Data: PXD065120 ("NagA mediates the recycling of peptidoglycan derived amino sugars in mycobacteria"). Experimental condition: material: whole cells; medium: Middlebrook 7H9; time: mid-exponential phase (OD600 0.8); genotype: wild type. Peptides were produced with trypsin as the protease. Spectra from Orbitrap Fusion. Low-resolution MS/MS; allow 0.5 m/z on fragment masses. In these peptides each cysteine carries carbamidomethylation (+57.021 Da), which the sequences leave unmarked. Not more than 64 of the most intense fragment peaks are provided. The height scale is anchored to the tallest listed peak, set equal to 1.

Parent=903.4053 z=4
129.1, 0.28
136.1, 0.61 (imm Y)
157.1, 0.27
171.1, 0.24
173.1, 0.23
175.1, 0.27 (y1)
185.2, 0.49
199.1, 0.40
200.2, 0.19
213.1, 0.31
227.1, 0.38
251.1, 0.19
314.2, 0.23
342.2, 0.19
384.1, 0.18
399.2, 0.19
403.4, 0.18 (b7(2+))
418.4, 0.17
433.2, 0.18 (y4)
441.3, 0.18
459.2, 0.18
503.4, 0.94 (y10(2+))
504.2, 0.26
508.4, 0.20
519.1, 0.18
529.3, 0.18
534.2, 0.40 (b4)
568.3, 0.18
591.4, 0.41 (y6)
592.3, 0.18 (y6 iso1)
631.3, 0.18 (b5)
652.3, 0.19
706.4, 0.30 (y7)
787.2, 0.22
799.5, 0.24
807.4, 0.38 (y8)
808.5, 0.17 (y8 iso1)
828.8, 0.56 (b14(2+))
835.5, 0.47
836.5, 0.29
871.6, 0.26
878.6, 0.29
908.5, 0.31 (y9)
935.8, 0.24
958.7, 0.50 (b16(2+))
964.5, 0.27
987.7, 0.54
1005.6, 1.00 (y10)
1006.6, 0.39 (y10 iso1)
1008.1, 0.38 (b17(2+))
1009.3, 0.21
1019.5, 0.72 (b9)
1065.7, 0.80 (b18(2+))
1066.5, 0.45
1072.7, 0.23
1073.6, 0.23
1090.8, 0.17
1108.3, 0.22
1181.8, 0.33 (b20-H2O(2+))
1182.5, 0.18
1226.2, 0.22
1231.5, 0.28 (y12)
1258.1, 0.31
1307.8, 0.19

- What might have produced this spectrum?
  FRDDPSSVDPSWHEFLVDYSPEPTTDSASNGR
Estimated confidence: 99%
Competing matches: -

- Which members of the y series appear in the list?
  y1, y4, y6, y7, y8, y9, y10 and y12.